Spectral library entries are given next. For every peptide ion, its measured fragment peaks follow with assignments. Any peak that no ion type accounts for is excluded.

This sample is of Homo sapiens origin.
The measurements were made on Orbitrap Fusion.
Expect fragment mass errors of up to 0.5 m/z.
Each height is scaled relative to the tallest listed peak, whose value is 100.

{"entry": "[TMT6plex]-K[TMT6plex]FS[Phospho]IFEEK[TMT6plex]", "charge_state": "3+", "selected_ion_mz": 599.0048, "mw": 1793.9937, "data": [[367.8,87,"b2^2"],[376.2,60,"y1"],[377.2,21,"y1 M+1"],[402.1,100,"b3-98^2"],[459.3,64,"b4-98^2"],[505.2,53,"y2"],[532.7,86,"b5-98^2"],[581.5,57,"b5^2"],[634.4,59,"y3"],[635.3,29,"y3 M+1"],[646.1,50,"b6^2"],[661.7,95,"b7-98^2"],[781.4,62,"y4"],[894.4,27,"y5"]]}
Match confidence: near certain